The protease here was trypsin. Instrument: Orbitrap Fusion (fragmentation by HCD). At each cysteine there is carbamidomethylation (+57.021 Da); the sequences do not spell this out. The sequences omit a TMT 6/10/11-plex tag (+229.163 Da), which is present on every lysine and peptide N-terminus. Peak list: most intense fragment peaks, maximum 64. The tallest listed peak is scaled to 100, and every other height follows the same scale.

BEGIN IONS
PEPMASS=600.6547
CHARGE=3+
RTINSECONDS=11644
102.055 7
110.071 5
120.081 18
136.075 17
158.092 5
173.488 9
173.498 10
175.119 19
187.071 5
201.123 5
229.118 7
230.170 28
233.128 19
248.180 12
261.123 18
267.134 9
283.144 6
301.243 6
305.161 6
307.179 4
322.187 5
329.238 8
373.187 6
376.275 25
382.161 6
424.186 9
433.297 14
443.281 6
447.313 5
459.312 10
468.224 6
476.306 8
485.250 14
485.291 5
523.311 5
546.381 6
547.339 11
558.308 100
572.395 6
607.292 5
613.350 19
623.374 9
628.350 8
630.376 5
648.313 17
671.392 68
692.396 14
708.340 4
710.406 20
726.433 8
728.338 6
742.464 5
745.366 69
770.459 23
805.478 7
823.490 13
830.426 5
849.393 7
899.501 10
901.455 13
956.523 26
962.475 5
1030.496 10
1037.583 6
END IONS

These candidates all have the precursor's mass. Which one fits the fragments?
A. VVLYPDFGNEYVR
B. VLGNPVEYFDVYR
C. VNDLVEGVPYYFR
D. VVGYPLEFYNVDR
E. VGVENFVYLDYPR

C; VNDLVEGVPYYFR.

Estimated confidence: almost certain, 99%
Peak annotations: 175.119 = y(1) +R, 322.187 = y(2) +F, 485.250 = y(3) +Y, 648.313 = y(4) +Y, 745.366 = y(5) +P, 373.187 = y(5)^2, 901.455 = y(7) +GV, 1030.496 = y(8) +E, 329.238 = b(1) +V, 443.281 = b(2) +N, 558.308 = b(3) +D, 671.392 = b(4) +L, 770.459 = b(5) +V, 899.501 = b(6) +E, 956.523 = b(7) +G, 158.092 = y(1)-NH3, 305.161 = y(2)-NH3, 468.224 = y(3)-NH3, 728.338 = y(5)-NH3, 1037.583 = b(8)-H2O, 301.243 = a(1), 742.464 = a(5), 187.071 = int. EG, 201.123 = int. DL-CO, 229.118 = int. DL, 233.128 = int. PY-CO, 261.123 = int. PY, 424.186 = int. PYY, 102.055 = imm E, 120.081 = imm F, 136.075 = imm Y, 230.170 = whole tag